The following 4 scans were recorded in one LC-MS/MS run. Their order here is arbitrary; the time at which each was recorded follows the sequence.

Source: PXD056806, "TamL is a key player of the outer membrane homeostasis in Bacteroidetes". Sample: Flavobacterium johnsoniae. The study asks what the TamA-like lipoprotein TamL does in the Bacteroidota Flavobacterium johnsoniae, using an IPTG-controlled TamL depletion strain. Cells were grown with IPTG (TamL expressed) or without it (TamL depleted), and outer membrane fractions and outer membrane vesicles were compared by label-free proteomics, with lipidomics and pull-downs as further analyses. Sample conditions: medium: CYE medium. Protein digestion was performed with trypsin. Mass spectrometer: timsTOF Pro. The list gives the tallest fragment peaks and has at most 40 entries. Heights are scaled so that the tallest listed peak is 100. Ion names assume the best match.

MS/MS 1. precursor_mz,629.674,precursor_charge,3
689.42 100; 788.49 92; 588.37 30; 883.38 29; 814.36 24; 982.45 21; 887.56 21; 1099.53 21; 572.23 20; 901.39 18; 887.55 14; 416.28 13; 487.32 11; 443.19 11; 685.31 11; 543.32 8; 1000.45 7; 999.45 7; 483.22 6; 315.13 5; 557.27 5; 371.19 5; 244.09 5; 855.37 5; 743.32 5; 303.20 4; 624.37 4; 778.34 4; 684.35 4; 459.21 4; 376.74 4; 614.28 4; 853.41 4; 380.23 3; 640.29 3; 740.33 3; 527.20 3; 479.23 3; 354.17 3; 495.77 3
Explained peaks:
303.20  y3 +GVK
416.28  y4 +L
487.32  y5 +A
588.37  y6 +T
689.42  y7 +T
788.49  y8 +V
887.56  y9 +V
244.09  b3 +AGD
315.13  b4 +A
443.19  b5 +Q
572.23  b6 +E
685.31  b7 +L
814.36  b8 +E
901.39  b9 +S
1000.45  b10 +V
1099.53  b11 +V
883.38  b9-H2O
982.45  b10-H2O
371.19  internal-QEL
459.21  internal-ELES
Proposed sequence: AGDAQELESVVVTTALGVK
Confidence: 99%
RT (min): 78.1

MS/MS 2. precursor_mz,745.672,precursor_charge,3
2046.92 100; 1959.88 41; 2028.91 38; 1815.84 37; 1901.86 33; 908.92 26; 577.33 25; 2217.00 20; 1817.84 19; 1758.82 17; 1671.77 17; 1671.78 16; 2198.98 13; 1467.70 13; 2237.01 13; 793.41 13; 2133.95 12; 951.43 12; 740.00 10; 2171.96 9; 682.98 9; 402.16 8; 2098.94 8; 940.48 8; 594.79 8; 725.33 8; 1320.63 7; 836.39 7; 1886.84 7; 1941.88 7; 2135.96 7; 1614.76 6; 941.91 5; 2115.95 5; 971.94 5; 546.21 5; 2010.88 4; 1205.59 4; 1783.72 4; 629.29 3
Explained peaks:
577.33  y5
793.41  y7 +SQ(deam)
940.48  y8 +F
1205.59  y10 +QH
1320.63  y11 +D
1467.70  y12 +F
1614.76  y13 +F
1671.78  y14 +G
836.39  y14^2
1758.82  y15 +S
1815.84  y16 +G
1959.88  y18 +GS
2046.92  y19 +S
682.98  y19^3
2133.95  y20 +S
594.79  y10-NH3^2
1941.88  y18-H2O
971.94  y18-NH3^2
2028.91  y19-H2O
2115.95  y20-H2O
402.16  b5-H2O
546.21  b7-H2O
740.00  precursor-NH3^3
Proposed sequence: TSSGSGSGFFDQHFSQ(deam)PFSVK
Confidence: 95%
RT (min): 70.3

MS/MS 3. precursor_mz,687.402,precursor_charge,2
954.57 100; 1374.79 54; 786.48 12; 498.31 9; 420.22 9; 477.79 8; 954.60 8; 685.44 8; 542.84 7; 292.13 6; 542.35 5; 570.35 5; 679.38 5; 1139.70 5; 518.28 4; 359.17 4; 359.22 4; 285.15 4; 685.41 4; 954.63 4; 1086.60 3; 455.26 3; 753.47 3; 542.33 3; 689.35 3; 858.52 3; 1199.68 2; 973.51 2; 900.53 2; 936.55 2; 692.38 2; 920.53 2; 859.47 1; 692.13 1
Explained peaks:
685.44  y6
786.48  y7 +T
954.57  y9 +PA
477.79  y9^2
1139.70  y11 +GK
570.35  y11^2
292.13  b3 +AYG
420.22  b4 +K
689.35  b7 +PAT
859.47  b9 +GL
973.51  b10 +N
1086.60  b11 +I
1199.68  b12 +L
498.31  y4-NH3
936.55  y9-H2O
Proposed sequence: AYGKPATGLNILR
Confidence: 99%
RT (min): 47.5

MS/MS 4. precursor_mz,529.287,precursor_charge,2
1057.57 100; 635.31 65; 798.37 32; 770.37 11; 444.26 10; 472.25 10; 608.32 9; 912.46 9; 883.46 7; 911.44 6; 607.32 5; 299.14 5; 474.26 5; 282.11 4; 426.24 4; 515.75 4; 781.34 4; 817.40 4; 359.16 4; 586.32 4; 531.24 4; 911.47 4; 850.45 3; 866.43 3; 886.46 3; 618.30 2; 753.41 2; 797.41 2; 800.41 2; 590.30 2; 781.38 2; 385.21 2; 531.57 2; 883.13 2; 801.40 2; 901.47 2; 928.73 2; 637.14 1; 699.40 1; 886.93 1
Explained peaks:
586.32  y4
699.40  y5 +L
901.47  y7 +DS
359.16  b3 +RDS
472.25  b4 +L
635.31  b5 +Y
798.37  b6 +Y
911.47  b7 +L
385.21  y6-NH3^2
883.46  y7-H2O
781.34  b6-NH3
444.26  a4
607.32  a5
770.37  a6
1057.57  precursor
Proposed sequence: RDSLYYLK
Confidence: 99%
RT (min): 32.1